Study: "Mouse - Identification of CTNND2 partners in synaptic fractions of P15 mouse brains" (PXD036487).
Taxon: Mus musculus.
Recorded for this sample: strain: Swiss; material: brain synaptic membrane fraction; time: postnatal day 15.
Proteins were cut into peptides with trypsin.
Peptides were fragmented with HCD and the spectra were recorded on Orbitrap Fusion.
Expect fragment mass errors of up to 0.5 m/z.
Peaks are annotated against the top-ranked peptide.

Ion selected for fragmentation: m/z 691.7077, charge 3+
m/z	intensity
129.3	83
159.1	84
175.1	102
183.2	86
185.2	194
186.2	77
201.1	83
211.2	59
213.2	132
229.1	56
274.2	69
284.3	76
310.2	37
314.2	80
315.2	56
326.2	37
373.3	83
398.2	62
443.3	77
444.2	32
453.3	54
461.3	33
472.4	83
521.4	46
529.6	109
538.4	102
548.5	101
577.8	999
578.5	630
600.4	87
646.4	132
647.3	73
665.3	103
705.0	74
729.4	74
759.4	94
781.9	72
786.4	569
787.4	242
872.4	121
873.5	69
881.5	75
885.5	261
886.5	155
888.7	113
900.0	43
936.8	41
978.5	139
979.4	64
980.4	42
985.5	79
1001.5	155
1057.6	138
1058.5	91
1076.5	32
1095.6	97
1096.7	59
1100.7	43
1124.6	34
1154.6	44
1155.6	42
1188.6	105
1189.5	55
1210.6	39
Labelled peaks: {"y1": 175.1, "a2": 185.2, "b2": 213.2, "y2": 274.2, "y3": 373.3, "b4": 461.3, "y4": 472.4, "b10^2": 538.4, "y10^2": 548.5, "y5": 600.4, "b6": 665.3, "y13^2": 705.0, "y6": 729.4, "y7": 786.4, "y7 M+1": 787.4, "y8": 885.5, "y8 M+1": 886.5, "b9": 978.5, "b9 M+1": 979.4, "b10-18": 1057.6, "b10-18 M+1": 1058.5, "y10": 1095.6, "y10 M+1": 1096.7, "b11": 1188.6, "b11 M+1": 1189.5, "y11": 1210.6}
Call: VIFTGM(+15.99)PTDPLVGEQVVVR [confident]
Chemical formula: C93H153N23O28S
Error: +1.8 ppm
Explained intensity: 44%
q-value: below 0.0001
Species: Mus musculus
Measured neutral mass: 2072.101 Da